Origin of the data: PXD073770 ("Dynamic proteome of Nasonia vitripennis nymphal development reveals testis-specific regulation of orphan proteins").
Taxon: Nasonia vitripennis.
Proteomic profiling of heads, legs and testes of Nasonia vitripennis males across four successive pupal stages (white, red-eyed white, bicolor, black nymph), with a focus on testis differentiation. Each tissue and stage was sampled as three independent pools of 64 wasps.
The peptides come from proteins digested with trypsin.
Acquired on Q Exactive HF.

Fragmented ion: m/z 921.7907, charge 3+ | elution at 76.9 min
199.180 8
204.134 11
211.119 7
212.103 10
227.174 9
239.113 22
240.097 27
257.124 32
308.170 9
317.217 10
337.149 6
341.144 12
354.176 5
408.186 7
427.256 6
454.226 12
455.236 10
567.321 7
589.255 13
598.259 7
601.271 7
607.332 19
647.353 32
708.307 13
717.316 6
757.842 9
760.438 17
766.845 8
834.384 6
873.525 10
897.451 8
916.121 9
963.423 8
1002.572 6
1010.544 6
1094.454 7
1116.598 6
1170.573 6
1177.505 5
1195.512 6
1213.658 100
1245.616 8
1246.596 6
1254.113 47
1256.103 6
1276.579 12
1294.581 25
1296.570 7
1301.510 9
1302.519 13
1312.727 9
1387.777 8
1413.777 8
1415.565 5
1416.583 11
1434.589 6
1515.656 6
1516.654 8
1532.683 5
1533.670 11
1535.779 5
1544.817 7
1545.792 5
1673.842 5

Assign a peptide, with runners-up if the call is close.
#1 QQPAANNQTHEMTVPNELIGC(cam)IIGK (prob. 0.99)

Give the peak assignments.
199.180 int LI-CO; 204.134 y2; 212.103 int PN; 227.174 int LI; 239.113 b2-H2O; 240.097 b2-NH3; 257.124 b2; 317.217 y3; 337.149 b3-NH3; 341.144 int PNE; 354.176 b3; 408.186 b4-NH3; 454.226 int PNEL; 601.271 b11-H2O²⁺; 607.332 y11²⁺; 647.353 y6; 717.316 b13-H2O²⁺; 760.438 y7; 766.845 b14-H2O²⁺; 834.384 b8-H2O; 873.525 y8; 897.451 y16-NH3²⁺; 916.121 precursor-NH3³⁺; 1002.572 y9; 1116.598 y10; 1213.658 y11; 1245.616 y23-NH3²⁺; 1254.113 y23²⁺; 1312.727 y12; 1413.777 y13; 1434.589 b13-NH3; 1532.683 b14-H2O; 1533.670 b14-NH3; 1544.817 y14; 1673.842 y15

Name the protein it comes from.
K Homology domain-containing protein (A0A7M7QSQ0), residues 467 to 491 (other genes whose proteins hold it: 13).